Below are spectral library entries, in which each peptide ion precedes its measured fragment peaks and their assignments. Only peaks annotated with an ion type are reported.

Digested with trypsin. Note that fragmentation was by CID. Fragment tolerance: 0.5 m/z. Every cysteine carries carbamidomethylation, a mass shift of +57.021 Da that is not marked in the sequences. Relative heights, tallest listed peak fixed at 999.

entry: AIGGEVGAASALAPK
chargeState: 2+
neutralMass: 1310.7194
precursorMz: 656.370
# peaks
244.15 = 196 y2 | 315.26 = 323 y3 | 400.34 = 27 a5 |
410.30 = 97 b5-H2O or y4-H2O | 428.26 = 128 b5 or y4 | 499.39 = 233 y5 |
509.37 = 125 b6-H2O | 527.15 = 327 b6 | 564.27 = 98 y13 2+ |
584.29 = 70 b7 | 586.54 = 193 y6 | 708.59 = 90 b9-H2O |
726.44 = 132 b9 | 728.59 = 87 y8 | 785.53 = 999 y9 |
813.31 = 120 b10 | 884.59 = 531 y10 | 885.59 = 40 y10 isotope |
979.52 = 131 b12-H2O | 997.50 = 497 b12 | 1013.57 = 75 y11 |
1050.57 = 150 b13-H2O | 1068.60 = 443 b13 | 1127.62 = 185 y13
Posterior probability: 99%